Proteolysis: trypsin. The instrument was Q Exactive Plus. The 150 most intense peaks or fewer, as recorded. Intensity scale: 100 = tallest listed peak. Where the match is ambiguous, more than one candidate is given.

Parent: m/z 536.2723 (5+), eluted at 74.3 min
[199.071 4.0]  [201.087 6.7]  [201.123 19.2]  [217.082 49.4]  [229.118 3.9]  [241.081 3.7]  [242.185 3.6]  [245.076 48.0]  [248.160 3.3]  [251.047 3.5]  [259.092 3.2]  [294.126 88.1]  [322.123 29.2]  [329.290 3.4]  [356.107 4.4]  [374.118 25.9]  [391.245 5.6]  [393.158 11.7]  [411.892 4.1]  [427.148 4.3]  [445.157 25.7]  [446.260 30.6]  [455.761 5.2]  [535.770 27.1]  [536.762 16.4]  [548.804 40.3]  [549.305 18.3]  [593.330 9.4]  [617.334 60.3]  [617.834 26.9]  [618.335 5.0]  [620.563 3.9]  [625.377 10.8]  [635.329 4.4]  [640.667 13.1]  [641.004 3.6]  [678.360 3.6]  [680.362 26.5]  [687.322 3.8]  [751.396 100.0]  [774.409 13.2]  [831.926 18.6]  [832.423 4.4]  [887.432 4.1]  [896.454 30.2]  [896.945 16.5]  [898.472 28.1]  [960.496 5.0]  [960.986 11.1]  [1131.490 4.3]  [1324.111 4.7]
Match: SLDEEAIKEDNSIHWERPQKPR
Posterior probability: 99%
Alternative assignments: n/a
Modifications: none | Chemical formula: C115H181N35O39 | Calculated monoisotopic mass: 2676.3256 Da | Matched intensity: 39% | Bonds covered: 11 of 21 | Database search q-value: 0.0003 | Order taken from the database: S1-L2, D3-A6, N11-I13, P18-R22
Peak assignments:
b2 201.123
internal-DEE-18 356.107
internal-DEE 374.118
y6^2 391.245
y9^3 411.892
internal-DEEA 445.157
y7^2 455.761
y8^2 548.804
y8^2 13C 549.305
y9^2 617.334
y9^2 13C 617.834
y9^2 13C2 618.335
y5 625.377
y15^3 640.667
y15^3 13C 641.004
y16^3 678.360
y12^2 774.409
y13^2 831.926
y13^2 13C 832.423
y14-18^2 887.432
y14^2 896.454
y15^2 960.496